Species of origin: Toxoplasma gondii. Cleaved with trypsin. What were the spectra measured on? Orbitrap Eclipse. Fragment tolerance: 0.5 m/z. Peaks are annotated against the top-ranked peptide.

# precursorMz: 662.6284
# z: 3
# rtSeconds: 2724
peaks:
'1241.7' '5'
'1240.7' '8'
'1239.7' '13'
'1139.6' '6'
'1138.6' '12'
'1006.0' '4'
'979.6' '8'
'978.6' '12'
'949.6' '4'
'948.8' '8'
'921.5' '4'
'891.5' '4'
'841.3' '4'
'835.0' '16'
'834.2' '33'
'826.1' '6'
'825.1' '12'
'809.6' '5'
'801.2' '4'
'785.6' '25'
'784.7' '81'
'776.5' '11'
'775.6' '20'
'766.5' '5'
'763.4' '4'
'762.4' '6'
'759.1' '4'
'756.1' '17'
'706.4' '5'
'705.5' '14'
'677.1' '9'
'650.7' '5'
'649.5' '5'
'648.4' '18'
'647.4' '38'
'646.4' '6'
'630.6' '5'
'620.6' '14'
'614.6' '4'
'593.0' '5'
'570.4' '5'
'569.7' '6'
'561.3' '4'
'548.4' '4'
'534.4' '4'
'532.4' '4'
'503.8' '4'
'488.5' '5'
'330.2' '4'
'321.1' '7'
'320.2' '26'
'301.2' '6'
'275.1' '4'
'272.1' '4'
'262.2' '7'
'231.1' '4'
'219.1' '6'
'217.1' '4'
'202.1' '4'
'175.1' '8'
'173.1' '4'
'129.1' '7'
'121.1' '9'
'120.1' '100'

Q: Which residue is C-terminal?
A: R (arginine).

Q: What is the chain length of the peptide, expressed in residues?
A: 18 residues.

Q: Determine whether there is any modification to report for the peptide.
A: Yes, carbamidomethylation on C10 and carbamidomethylation on C15.

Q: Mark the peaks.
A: 175.1 y1+ +R; 647.4 y5+; 762.4 y6+ +D; 891.5 y7+ +E; 978.6 y8+ +S; 1138.6 y9+ +C[Carbamidomethyl]; 1239.7 y10+ +T; 620.6 y10++; 677.1 y11++ +L; 705.5 y12++ +G; 756.1 y13++ +T; 784.7 y14++ +G; 834.2 y15++ +V; 173.1 b2+ +DG; 320.2 b3+ +F; 548.4 b11++; 532.4 y4-H2O+; 775.6 y14-H2O++; 825.1 y15-H2O++; 120.1 F immonium; 648.4 y5+ isotope; 979.6 y8+ isotope; 1139.6 y9+ isotope; 1240.7 y10+ isotope

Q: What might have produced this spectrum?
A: DGFVGTGLTC[Carbamidomethyl]SEDPC[Carbamidomethyl]SKR
Probability: 99%

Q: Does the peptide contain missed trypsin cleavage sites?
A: 1 found, after K17.

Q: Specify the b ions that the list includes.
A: b2, b3 and b11.

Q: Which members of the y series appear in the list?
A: y1, y5, y6, y7, y8, y9, y10, y11, y12, y13, y14 and y15.

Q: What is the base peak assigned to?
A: The peak at m/z 120.1 is F immonium: the immonium ion of phenylalanine.